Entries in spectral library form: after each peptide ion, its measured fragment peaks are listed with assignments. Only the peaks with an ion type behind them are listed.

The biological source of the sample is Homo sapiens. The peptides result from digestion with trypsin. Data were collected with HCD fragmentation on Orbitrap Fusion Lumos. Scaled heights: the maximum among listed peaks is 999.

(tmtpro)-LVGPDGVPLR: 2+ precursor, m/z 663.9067
175.12;142 <y1>,
183.15;26 <internal PL-CO>,
211.14;41 <internal PL>,
270.11;26 <internal GPD>,
271.18;13 <y5(2+)>,
305.21;72 <cleaved tag>,
327.13;14 <internal GPDG>,
368.23;245 <y3-NH3>,
369.18;17 <internal VGPD>,
385.26;115 <y3>,
390.30;100 <a1>,
397.21;24 <y8-NH3(2+)>,
418.30;329 <b1>,
489.37;34 <a2>,
517.37;220 <b2>,
541.35;999 <y5>,
574.39;104 <b3>,
639.35;17 <y6-NH3>,
654.90;39 <prec-H2O(2+)>,
753.42;60 <y7>,
786.47;446 <b5>,
810.45;246 <y8>,
843.49;112 <b6>,
909.51;307 <y9>,
914.56;78 <a7>,
942.56;265 <b7>,
1152.69;36 <b9>
Certainty: near certain

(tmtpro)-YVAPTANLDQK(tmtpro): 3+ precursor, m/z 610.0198
136.08;50 <Y immonium>,
171.11;41 <internal VA>,
200.14;41 <internal NL-CO>,
228.13;34 <internal NL>,
281.68;66 <y2-NH3(2+)>,
305.21;97 <cleaved tag>,
384.19;129 <internal PTAN>,
451.32;655 <y1>,
468.28;141 <b1>,
561.37;48 <y2-H2O>,
562.35;201 <y2-NH3>,
567.35;319 <b2>,
579.38;424 <y2>,
638.38;999 <b3>,
676.39;49 <y3-H2O>,
677.38;196 <y3-NH3>,
694.40;508 <y3>,
790.46;146 <y4-NH3>,
807.49;76 <y4>,
818.47;80 <b5-H2O>,
836.48;153 <b5>,
907.52;125 <b6>,
921.53;43 <y5>,
1021.56;170 <b7>
Certainty: near certain

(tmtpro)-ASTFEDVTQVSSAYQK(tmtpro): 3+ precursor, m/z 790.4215
120.08;93 <F immonium>,
136.08;93 <Y immonium>,
187.11;61 <internal VS>,
228.13;35 <internal QV>,
230.11;161 <internal TQ>,
245.08;70 <internal ED>,
305.21;110 <cleaved tag>,
329.18;38 <internal VTQ>,
376.25;81 <b1>,
392.14;65 <internal FED>,
451.32;637 <y1>,
463.28;48 <b2>,
546.32;43 <b3-H2O>,
561.37;49 <y2-H2O>,
562.35;147 <y2-NH3>,
564.33;231 <b3>,
579.38;387 <y2>,
711.40;278 <b4>,
742.44;565 <y3>,
813.48;178 <y4>,
840.44;283 <b5>,
900.51;217 <y5>,
955.47;999 <b6>,
987.54;487 <y6>,
1054.54;405 <b7>,
1086.61;127 <y7>,
1137.57;132 <b8-H2O>,
1155.58;207 <b8>,
1214.67;35 <y8>,
1283.64;88 <b9>
Certainty: near certain